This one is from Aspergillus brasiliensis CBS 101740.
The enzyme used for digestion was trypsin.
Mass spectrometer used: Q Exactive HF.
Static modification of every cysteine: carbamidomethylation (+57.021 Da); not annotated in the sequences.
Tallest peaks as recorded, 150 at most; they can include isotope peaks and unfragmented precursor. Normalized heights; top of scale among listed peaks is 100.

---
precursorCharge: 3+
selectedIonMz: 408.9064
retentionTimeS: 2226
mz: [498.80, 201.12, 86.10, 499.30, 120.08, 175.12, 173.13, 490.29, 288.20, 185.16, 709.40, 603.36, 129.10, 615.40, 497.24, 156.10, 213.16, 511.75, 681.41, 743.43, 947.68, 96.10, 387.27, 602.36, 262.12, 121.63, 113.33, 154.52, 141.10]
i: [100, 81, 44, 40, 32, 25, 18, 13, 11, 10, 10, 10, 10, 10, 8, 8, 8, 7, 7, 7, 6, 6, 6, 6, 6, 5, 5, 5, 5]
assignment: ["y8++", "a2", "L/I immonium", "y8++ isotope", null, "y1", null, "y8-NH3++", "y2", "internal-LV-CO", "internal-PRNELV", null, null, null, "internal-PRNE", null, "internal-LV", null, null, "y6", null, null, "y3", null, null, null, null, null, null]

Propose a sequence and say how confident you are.
* DIPRNELVIR (prob. 0.98)

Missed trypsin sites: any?
1; cleavage was missed after R4.